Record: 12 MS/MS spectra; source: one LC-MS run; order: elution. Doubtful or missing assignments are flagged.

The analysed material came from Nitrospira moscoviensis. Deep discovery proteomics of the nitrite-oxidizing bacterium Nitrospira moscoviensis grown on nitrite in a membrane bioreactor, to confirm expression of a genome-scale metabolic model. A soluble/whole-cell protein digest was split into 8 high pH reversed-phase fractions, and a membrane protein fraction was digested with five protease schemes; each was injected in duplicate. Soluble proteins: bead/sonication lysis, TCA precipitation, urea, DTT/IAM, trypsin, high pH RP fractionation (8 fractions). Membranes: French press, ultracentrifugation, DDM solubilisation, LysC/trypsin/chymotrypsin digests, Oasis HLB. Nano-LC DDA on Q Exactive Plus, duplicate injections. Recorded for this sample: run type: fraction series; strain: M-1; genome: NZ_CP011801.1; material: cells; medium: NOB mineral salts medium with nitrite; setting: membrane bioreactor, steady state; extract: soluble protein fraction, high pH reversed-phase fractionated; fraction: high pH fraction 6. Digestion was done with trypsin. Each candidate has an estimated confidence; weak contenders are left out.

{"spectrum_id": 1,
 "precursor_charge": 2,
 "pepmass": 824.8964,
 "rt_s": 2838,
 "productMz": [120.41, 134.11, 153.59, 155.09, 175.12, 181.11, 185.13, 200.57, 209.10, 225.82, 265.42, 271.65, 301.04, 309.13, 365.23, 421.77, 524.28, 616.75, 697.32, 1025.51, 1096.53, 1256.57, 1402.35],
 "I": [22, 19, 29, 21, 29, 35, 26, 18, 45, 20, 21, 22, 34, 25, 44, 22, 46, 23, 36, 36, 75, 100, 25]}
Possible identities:
* AIAHC(+57.02)AK(+27.99)VMDFTTR (85%)
* another sequence or form (15%)
What each peak is: y1 = 175.12, y4 = 524.28, y8 = 1025.51, y9 = 1096.53, y10 = 1256.57, y11^2 = 697.32, b2 = 185.13, internal AH-CO = 181.11, internal AH = 209.10

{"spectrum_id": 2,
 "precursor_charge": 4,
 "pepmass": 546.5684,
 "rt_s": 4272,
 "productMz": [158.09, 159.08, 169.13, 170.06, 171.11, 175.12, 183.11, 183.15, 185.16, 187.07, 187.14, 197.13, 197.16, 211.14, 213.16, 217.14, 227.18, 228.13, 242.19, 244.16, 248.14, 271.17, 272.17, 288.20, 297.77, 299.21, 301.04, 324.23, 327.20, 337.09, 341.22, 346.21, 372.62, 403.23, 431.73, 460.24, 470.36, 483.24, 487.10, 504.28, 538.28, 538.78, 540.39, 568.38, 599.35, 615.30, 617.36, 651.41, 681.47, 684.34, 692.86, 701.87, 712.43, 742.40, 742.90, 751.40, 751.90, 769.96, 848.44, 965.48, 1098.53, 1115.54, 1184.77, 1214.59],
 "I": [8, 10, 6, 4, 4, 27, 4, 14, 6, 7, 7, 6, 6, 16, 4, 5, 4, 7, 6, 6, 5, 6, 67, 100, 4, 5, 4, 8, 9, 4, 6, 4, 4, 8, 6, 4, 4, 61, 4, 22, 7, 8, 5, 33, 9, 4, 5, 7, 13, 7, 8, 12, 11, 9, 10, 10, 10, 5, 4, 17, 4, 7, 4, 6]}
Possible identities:
* KLVGGLIVQDRDLGTLTDLR at M+1 (90%)
What each peak is: y1 = 175.12, y2 = 288.20, y3 = 403.23, y4 = 504.28, y5 = 617.36, y12^2 = 701.87, y13^2 = 751.40, b2 = 242.19, b6 = 568.38, b7 = 681.47, y1-NH3 = 158.09, y2-NH3 = 271.17, y5-H2O = 599.35, y12-H2O^2 = 692.86, y13-H2O^2 = 742.40, y13-NH3^2 = 742.90, b3-NH3 = 324.23, a6 = 540.39, internal GT = 159.08, internal GL = 171.11, internal LV-CO = 185.16, internal LV = 213.16, internal LI = 227.18, internal VQ = 228.13, internal LVGG = 327.20, internal IVQ = 341.22, y13^2 M+1 = 751.90

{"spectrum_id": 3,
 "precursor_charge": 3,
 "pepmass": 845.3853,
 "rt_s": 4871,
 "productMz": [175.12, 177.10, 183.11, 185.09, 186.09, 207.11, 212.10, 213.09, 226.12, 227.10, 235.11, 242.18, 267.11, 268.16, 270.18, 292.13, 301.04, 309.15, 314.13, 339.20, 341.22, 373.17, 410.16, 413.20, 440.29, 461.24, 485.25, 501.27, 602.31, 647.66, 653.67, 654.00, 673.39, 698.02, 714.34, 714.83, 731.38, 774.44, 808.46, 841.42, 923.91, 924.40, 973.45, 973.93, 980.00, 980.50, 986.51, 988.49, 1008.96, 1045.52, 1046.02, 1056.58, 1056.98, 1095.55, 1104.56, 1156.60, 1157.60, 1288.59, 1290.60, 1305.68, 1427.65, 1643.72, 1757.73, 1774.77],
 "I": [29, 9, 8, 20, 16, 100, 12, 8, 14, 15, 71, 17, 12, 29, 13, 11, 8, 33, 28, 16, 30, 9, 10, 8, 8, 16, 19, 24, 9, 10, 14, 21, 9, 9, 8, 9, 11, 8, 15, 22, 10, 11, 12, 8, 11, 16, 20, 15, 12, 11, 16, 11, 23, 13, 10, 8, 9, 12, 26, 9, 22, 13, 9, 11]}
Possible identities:
* AYGQPAVAMTDHGNMFGAVEFYR at M+2 (99%)
What each peak is: y1 = 175.12, y3 = 485.25, y7 = 841.42, y8 = 988.49, y11 = 1290.60, y12 = 1427.65, y12^2 = 714.34, y14 = 1643.72, y15 = 1774.77, y19^2 = 1056.98, b2 = 235.11, b3 = 292.13, y15-NH3 = 1757.73, b10-NH3 = 973.45, a2 = 207.11, internal PAV = 268.16, internal PAVA = 339.20

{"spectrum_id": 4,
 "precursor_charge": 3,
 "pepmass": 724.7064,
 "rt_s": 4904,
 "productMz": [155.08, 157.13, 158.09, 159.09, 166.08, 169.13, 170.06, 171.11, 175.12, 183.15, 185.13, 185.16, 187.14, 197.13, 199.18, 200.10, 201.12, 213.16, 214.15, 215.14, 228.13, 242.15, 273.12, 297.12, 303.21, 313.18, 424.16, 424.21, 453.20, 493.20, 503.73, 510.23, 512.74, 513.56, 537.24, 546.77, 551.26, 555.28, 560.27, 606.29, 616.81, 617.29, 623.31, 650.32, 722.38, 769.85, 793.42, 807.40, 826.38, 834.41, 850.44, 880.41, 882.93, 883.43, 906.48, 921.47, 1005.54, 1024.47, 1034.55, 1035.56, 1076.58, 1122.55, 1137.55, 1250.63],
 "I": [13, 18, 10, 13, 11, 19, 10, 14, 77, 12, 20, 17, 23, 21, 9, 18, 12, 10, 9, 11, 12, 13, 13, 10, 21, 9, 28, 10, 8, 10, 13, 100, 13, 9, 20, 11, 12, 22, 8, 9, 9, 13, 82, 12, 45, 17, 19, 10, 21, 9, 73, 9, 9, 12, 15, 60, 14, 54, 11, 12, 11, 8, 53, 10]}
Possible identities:
* SGTELIHGNDLLAGAVLGYDR at M+1 (99%)
What each peak is: y1 = 175.12, y3 = 453.20, y4 = 510.23, y5 = 623.31, y6 = 722.38, y7 = 793.42, y8 = 850.44, y9 = 921.47, y10 = 1034.55, b10 = 1024.47, b10^2 = 512.74, b11 = 1137.55, b12 = 1250.63, y1-NH3 = 158.09, y2-NH3 = 273.12, y4-NH3 = 493.20, y5-NH3 = 606.29, b10-H2O^2 = 503.73, b11-H2O^2 = 560.27, b12-H2O^2 = 616.81, internal LA-CO = 157.13, internal AV = 171.11, internal LA = 185.13, internal VL-CO = 185.16, internal AGA = 200.10, internal VL = 213.16, internal GAV = 228.13, internal LAG = 242.15, internal LAGA = 313.18, internal HGND = 424.16, y10 M+1 = 1035.56

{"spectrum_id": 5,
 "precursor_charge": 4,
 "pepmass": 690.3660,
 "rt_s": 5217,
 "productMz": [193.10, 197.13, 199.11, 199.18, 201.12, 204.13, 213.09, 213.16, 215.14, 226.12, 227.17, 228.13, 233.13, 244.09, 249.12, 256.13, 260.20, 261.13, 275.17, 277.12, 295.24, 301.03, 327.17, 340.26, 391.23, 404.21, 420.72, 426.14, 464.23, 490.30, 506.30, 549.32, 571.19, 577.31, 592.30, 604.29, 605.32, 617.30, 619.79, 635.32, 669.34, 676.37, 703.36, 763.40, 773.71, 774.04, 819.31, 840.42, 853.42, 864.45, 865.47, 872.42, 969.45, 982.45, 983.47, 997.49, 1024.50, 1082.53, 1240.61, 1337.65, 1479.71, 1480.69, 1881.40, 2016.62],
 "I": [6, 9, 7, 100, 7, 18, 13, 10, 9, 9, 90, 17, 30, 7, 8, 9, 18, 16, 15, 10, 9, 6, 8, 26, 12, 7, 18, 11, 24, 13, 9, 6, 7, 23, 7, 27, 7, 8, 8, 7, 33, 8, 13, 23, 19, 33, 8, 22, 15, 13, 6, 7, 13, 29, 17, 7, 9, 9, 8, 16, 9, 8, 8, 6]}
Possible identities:
* LIIVPGATHLFEEPGTLEHVAEEAGK at M+1 (99%)
What each peak is: y2 = 204.13, y3 = 275.17, y4 = 404.21, y6 = 604.29, y7 = 703.36, y8 = 840.42, y8^2 = 420.72, y9 = 969.45, y10 = 1082.53, y11^2 = 592.30, y12 = 1240.61, y13 = 1337.65, y13^2 = 669.34, y22^3 = 773.71, b2 = 227.17, b3 = 340.26, a2 = 199.18, internal VP = 197.13, internal IV = 213.16, internal TL = 215.14, internal PGA = 226.12, internal FE-CO = 249.12, internal PGT = 256.13, internal FE = 277.12, internal PGAT = 327.17, internal PGATH = 464.23, internal PGATHL = 577.31, y22^3 M+1 = 774.04

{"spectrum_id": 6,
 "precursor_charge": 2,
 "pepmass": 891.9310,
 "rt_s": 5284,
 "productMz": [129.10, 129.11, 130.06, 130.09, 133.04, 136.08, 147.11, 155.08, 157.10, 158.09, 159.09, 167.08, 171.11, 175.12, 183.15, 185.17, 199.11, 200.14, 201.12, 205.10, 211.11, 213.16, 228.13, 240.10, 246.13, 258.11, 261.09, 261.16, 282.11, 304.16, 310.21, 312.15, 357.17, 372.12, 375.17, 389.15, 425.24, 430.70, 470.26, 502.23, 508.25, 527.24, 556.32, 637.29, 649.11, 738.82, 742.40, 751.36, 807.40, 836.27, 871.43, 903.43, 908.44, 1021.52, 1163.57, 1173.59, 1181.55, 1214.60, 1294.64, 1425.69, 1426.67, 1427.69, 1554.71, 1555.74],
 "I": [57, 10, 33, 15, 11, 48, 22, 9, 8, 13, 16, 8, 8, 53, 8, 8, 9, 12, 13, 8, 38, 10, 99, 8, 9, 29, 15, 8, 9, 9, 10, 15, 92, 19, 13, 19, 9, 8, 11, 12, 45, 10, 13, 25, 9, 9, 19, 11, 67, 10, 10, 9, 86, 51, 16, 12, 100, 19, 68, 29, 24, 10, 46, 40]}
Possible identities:
* VQEMLC(+57.02)LTGLEGFER at M+1 (99%)
What each peak is: y1 = 175.12, y2 = 304.16, y4 = 508.25, y5 = 637.29, y7 = 807.40, y8 = 908.44, y9 = 1021.52, y10 = 1181.55, y11 = 1294.64, y12 = 1425.69, y13 = 1554.71, b2 = 228.13, b3 = 357.17, y1-NH3 = 158.09, b2-NH3 = 211.11, a2 = 200.14, internal GL = 171.11, internal GF = 205.10, internal QE-H2O = 240.10, internal QE = 258.11, internal EM = 261.09, internal C(+57.02)LT = 375.17, internal QEM = 389.15, internal QEML = 502.23, immonium C(cam) = 133.04

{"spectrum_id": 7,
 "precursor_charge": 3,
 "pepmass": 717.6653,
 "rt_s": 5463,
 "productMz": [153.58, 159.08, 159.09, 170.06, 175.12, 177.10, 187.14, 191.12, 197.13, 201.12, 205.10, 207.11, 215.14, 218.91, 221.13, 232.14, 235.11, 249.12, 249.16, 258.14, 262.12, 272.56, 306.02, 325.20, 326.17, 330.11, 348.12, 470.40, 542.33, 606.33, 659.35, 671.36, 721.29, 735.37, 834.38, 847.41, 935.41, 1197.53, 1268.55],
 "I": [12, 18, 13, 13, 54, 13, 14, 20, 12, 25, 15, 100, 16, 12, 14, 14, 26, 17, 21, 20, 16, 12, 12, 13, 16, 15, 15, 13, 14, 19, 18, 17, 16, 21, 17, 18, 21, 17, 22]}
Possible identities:
* SFGYHELTFDAFEM(+15.99)ALQK at M+1 (90%)
What each peak is: y5 = 606.33, y6 = 735.37, b2 = 235.11, b6 = 721.29, b7 = 834.38, b8 = 935.41, b10 = 1197.53, b11 = 1268.55, y2-NH3 = 258.14, y5-CH4SO = 542.33, a2 = 207.11, internal EM(+15.99)A-H2O = 330.11, internal EM(+15.99)A = 348.12

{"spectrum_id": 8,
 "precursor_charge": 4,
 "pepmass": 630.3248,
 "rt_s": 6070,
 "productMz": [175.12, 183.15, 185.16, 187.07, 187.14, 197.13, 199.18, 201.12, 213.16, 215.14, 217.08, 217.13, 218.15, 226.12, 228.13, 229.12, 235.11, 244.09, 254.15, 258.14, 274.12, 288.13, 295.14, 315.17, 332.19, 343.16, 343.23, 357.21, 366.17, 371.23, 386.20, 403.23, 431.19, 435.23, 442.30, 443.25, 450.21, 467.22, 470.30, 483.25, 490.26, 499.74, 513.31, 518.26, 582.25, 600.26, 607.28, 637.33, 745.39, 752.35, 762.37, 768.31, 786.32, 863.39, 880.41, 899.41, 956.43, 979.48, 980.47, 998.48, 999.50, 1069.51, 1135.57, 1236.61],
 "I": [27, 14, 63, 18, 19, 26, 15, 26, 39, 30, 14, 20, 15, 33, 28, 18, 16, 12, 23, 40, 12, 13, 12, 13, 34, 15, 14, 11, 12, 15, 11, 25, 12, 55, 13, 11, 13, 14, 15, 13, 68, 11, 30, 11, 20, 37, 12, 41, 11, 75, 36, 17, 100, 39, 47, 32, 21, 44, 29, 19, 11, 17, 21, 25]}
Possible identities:
* VAPAGSATDADIVITGVVQDFSANAK at M+1 (99%)
What each peak is: y2 = 218.15, y3 = 332.19, y4 = 403.23, y5 = 490.26, y6 = 637.33, y7 = 752.35, y8 = 880.41, y9 = 979.48, y11 = 1135.57, y12 = 1236.61, b6 = 483.25, b11 = 956.43, b12 = 1069.51, y2-NH3 = 201.12, y3-NH3 = 315.17, y4-NH3 = 386.20, y8-NH3 = 863.39, internal PAG = 226.12, internal TGV = 258.14, internal VQD = 343.16, internal TGVV = 357.21, internal VITG = 371.23

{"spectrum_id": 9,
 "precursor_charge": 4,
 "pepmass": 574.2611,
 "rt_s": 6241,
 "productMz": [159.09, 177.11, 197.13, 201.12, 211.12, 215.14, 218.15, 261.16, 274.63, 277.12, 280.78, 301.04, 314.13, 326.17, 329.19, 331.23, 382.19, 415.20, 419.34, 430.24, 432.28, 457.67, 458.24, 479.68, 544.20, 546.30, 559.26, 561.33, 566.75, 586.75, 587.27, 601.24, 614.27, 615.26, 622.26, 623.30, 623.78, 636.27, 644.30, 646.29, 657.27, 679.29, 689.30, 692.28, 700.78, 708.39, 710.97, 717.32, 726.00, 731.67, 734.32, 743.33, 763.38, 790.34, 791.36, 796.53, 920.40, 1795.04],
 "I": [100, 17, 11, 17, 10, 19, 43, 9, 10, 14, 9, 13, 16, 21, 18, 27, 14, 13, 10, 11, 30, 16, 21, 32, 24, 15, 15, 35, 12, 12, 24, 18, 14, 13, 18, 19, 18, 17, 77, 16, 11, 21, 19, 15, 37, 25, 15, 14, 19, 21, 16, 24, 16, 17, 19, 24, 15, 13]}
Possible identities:
* TAREEGFEELAEWFETLAK + a calcium ion in place of two protons (+37.947 Da) (site open) (90%)
What each peak is: y2 = 218.15, y3 = 331.23, y4 = 432.28, y5 = 561.33, y6 = 708.39, y18^3 = 731.67, b3 = 329.19, b4 = 458.24, b5 = 587.27, b6 = 644.30, b7 = 791.36, b8^2 = 479.68, b9^2 = 544.20, b11^2 = 636.27, b12^2 = 700.78, y2-NH3 = 201.12, y12-H2O^2 = 743.33, b6-NH3^2 = 314.13, a7 = 763.38, internal TL-H2O = 197.13, internal TL = 215.14, internal FE = 277.12, immonium W = 159.09

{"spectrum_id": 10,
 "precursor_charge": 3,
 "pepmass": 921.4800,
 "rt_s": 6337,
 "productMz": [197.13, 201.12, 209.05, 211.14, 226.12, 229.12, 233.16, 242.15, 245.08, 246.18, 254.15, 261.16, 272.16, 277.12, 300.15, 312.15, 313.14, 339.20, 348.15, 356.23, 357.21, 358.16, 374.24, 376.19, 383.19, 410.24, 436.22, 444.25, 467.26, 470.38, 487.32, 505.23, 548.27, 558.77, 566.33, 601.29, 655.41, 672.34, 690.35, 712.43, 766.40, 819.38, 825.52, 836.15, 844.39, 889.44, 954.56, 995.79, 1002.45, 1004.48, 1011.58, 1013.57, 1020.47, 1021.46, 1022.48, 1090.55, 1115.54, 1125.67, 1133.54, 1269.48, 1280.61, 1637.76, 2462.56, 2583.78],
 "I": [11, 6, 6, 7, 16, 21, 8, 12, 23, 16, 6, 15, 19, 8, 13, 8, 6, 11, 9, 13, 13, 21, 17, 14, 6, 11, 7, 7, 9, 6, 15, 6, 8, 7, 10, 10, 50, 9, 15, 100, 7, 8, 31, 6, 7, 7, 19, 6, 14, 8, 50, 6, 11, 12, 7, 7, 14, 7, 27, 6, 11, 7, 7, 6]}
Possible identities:
* TGLFEAAN(+0.98)GGTLFLDEIGELGPALQVK at M+1 (90%)
What each peak is: y2 = 246.18, y3 = 374.24, y4 = 487.32, y6 = 655.41, y7 = 712.43, y8 = 825.52, y9 = 954.56, y10 = 1011.58, b3 = 272.16, b5 = 548.27, b7 = 690.35, b11 = 1020.47, b12 = 1133.54, b13 = 1280.61, b16 = 1637.76, y3-H2O = 356.23, y3-NH3 = 357.21, b3-H2O = 254.15, b6-H2O = 601.29, b7-H2O = 672.34, b9-H2O = 844.39, b11-H2O = 1002.45, b12-H2O = 1115.54, internal LD-CO = 201.12, internal GPA = 226.12, internal LD = 229.12, internal LF-CO = 233.16, internal LQ = 242.15, internal DE = 245.08, internal LF = 261.16, internal FE = 277.12, internal EIG = 300.15, internal LGPA = 339.20, internal FEA = 348.15, internal LDE = 358.16, internal FLD = 376.19, internal PALQ = 410.24, internal FLDE = 505.23

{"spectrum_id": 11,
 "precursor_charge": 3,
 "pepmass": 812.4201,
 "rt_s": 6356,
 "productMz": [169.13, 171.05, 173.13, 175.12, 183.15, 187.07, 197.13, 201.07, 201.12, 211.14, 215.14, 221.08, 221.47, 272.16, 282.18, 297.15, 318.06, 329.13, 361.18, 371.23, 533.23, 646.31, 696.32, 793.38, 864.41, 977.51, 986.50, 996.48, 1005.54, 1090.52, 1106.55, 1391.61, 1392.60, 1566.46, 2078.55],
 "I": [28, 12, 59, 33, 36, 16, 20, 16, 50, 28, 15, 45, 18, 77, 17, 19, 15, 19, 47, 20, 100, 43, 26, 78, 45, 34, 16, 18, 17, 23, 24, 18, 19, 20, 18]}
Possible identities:
* SLAVVDFLTEGPVELAFIGDEGR at M+1 (99%)
What each peak is: y1 = 175.12, y3 = 361.18, y5 = 533.23, y6 = 646.31, y7 = 793.38, y8 = 864.41, y9 = 977.51, y10 = 1106.55, b2 = 201.12, b3 = 272.16, b4 = 371.23, a2 = 173.13, internal PV-CO = 169.13, internal EG = 187.07, internal PV = 197.13, internal LT = 215.14

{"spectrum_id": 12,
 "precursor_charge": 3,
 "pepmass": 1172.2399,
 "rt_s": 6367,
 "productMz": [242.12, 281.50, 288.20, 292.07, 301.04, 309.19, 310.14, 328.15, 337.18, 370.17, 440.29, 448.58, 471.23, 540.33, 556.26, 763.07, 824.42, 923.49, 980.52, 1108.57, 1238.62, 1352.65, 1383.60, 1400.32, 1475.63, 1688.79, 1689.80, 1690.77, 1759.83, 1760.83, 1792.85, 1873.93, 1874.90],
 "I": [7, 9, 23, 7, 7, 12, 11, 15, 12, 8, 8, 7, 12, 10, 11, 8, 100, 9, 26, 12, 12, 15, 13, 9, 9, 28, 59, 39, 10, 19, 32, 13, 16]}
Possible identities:
* FSDGAIVGYDPMELLLPTEIDEQGVPYFEIR at M+1 (60%)
* another sequence or form (40%)
What each peak is: y2 = 288.20, y6 = 824.42, y7 = 923.49, y8 = 980.52, y9 = 1108.57, y11 = 1352.65, y15 = 1792.85, internal PTE-H2O = 310.14, internal PTE = 328.15, internal PMEL = 471.23, internal PTEID = 556.26